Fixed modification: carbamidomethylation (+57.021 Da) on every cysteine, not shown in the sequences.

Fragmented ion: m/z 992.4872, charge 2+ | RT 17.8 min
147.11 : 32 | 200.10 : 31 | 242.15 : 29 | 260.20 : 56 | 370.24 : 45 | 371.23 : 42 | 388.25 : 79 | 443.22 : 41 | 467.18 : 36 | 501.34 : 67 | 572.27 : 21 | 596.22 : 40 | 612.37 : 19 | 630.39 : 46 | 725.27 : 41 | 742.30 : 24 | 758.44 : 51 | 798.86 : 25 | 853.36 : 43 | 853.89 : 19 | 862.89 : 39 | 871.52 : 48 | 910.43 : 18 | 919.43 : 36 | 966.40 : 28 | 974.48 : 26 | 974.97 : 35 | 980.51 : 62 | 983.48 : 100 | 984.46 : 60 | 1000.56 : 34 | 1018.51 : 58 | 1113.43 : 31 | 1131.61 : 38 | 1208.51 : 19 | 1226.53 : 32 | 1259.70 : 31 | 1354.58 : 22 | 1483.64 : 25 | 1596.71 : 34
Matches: not identified
Precursor neutral mass: 1982.960 Da

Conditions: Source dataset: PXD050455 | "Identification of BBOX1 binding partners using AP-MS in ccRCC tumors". Sample source (organism): Homo sapiens. The sample: material: cell-derived xenograft tumor; extract: HA-agarose immunoprecipitate, tryptic digest. The digest was prepared with trypsin. Fragmentation by HCD; spectra measured on Q Exactive HF.